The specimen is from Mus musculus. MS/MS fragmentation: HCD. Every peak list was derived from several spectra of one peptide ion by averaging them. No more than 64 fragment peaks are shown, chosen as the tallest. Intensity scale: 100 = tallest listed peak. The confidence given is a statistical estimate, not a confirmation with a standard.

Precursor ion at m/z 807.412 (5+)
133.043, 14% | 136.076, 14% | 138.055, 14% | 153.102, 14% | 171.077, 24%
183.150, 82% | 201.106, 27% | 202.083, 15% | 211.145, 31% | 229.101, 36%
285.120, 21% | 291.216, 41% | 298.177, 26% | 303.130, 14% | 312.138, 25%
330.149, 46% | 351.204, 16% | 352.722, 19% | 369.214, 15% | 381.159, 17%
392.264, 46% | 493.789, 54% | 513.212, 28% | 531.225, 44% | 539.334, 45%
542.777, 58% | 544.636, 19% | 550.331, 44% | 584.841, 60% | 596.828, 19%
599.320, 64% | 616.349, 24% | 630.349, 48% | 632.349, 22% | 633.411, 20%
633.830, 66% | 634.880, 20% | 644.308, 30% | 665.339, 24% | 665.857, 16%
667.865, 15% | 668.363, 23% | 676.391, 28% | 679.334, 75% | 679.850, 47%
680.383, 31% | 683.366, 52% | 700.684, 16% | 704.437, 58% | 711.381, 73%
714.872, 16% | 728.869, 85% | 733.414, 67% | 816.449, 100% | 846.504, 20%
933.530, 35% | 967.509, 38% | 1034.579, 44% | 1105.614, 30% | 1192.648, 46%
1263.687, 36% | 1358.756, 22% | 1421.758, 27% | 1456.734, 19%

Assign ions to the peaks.
immonium C(cam) 133.043; internal PI-CO 183.150; internal PM-CO 201.106; internal SN 202.083; internal PI 211.145; internal PM 229.101; internal TSN-H2O 285.120; y1 291.216; internal PIS 298.177; internal TSN 303.130; internal PMT-H2O 312.138; internal PMT 330.149; b4-H3PO4++ 352.722; y9+++ 369.214; y2 392.264; b7-H3PO4++ 493.789; internal PMTSN 531.225; y3 539.334; b7++ 542.777; y15+++ 544.636; b8-H3PO4++ 550.331; y10++ 596.828; b8++ 599.320; b9-H3PO4++ 630.349; y11++ 632.349; internal PMTSNL 644.308; y12++ 667.865; y12++ M+1 668.363; y4 676.391; b9++ 679.334; b4-H3PO4 704.437; y13++ 711.381; b10++ 728.869; y5 733.414; y15++ 816.449; y6 846.504; y7 933.530; y19++ 967.509; y8 1034.579; y9 1105.614; y10 1192.648; y11 1263.687; b10-H3PO4 1358.756; y13 1421.758; b10 1456.734

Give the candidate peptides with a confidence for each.
[+144.1021]-K[+144.1021]FS[+79.9663]APGQLC[+57.0215]VPMTSNLGGSTPISAASATSLGHFTK[+144.1021]
ID confidence: 0.99

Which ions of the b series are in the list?
b7, b8, b9 and b10.